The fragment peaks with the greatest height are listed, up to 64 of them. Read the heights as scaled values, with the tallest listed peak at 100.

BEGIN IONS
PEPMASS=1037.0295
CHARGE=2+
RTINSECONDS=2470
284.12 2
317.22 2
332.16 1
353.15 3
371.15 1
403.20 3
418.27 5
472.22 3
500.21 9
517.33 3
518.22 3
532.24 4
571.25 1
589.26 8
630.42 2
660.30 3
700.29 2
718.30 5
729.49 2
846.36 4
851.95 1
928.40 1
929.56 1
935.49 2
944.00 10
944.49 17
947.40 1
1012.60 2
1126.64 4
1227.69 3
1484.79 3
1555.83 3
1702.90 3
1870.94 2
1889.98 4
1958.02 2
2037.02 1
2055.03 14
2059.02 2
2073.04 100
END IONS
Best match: DAPSFAEQTNT(-h2o)AEVLVTGIK
Estimated probability: 0.85
Modifications: dehydration on T11
Molecular formula: C91H145N23O32
Calculated mass: 2072.0426 Da
Error: +0.9 ppm
Share of listed intensity explained: 89%
Bonds covered: 16 of 19
Neutral mass: 2072.044 Da
Order not fixed by the main ion series: A12-E13, G18-K20
Ions assigned: 284.12 b3, 317.22 y3, 332.16 PSF internal, 353.15 b4-18, 371.15 b4, 403.20 APSF internal, 418.27 y4, 500.21 b5-18, 517.33 y5, 518.22 b5, 532.24 PSFAE internal, 571.25 b6-18, 589.26 b6, 630.42 y6, 660.30 PSFAEQ internal, 700.29 b7-18, 718.30 b7, 729.49 y7, 846.36 b8, 851.95 y16^2, 929.56 y9, 935.49 y18-17^2, 944.00 y18^2, 944.49 y18^2 iso1, 947.40 b9, 1012.60 y10, 1126.64 y11, 1227.69 y12, 1484.79 y14, 1555.83 y15, 1702.90 y16, 1958.02 y19, 2073.04 p

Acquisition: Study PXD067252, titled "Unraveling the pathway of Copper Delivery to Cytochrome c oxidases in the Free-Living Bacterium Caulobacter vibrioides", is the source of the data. In terms of species, the sample is from Caulobacter vibrioides NA1000. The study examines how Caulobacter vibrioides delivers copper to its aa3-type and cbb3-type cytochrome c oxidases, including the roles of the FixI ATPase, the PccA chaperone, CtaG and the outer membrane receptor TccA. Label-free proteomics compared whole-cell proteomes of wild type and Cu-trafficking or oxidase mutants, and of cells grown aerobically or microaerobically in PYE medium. The sample: strain: NA1000; material: whole cells. The proteins underwent trypsin digestion. Mass spectrometer used: timsTOF Pro.